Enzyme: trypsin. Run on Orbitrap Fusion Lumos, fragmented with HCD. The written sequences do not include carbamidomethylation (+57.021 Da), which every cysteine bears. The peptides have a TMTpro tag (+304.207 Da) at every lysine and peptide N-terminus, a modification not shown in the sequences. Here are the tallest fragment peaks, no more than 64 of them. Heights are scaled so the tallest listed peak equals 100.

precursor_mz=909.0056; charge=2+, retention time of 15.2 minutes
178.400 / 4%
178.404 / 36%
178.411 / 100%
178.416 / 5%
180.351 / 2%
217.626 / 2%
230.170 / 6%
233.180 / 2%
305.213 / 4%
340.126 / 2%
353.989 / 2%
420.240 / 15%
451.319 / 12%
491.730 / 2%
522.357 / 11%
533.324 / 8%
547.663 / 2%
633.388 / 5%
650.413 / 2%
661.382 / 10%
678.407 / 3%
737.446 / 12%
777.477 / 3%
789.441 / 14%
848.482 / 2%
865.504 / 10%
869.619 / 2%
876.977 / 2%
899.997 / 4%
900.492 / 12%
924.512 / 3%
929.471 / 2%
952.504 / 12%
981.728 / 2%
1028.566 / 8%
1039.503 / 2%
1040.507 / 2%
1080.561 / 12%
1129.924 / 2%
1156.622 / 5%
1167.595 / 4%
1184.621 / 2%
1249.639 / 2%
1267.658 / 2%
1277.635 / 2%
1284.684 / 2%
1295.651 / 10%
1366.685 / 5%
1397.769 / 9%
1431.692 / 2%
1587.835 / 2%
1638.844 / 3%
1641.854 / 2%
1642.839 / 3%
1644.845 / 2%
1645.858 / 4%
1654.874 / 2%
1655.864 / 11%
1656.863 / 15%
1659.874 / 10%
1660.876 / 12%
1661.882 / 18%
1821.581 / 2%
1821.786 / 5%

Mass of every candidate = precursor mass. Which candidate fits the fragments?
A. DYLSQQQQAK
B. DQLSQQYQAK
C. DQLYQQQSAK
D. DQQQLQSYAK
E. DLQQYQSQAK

(E)
How many b and y ions match? 8 for A, 10 for B, 12 for C, 6 for D and 18 for E.

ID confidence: 99%
Marked peaks:
451.319  y1
522.357  y2
650.413  y3
737.446  y4
865.504  y5
1028.566  y6
1156.622  y7
1284.684  y8
1397.769  y9
420.240  b1
533.324  b2
661.382  b3
789.441  b4
952.504  b5
1080.561  b6
1167.595  b7
1295.651  b8
1366.685  b9
848.482  y5-NH3
1267.658  y8-NH3
1277.635  b8-H2O
633.388  a3
924.512  a5
899.997  parent-H2O^2
900.492  parent-NH3^2
305.213  tag ion